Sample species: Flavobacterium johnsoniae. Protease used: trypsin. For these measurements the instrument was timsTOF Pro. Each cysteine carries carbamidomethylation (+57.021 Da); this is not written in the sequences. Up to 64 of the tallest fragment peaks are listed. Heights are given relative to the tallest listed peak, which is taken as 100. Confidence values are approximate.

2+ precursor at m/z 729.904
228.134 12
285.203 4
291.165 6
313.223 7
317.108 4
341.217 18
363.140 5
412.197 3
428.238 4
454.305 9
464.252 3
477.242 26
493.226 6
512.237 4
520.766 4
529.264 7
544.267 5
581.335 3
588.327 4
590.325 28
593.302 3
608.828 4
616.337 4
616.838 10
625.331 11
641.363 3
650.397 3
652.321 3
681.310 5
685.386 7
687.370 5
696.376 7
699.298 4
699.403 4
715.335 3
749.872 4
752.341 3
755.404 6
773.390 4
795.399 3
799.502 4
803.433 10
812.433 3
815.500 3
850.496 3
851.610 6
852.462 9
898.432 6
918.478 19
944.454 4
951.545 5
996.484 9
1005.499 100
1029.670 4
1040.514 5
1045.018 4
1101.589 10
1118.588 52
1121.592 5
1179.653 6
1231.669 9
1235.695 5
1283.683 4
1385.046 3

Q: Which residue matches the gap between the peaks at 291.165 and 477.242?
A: It works out to 186.077, which fits tryptophan (W) (residue mass 186.079).

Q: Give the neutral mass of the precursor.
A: Evaluating 2 × (m/z − 1.00728) gives 1457.793 Da.

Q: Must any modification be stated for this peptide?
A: Nope.

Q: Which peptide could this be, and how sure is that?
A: GGIILSDNVLWSGK 0.99

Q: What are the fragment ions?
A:
  228.134 b3
  291.165 y3
  313.223 a4
  317.108 internal SDN
  341.217 b4
  454.305 b5
  477.242 y4
  590.325 y5
  616.337 y11^2+
  803.433 y7
  852.462 b9-NH3
  918.478 y8
  1005.499 y9
  1118.588 y10
  1231.669 y11

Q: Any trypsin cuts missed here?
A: No missed cleavages.

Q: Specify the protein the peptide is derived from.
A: Predicted O-methyltransferase YrrM (SAMN05444388_101127, A0A1M5FVL0), residues 155 to 168 (shared; other genes: 1).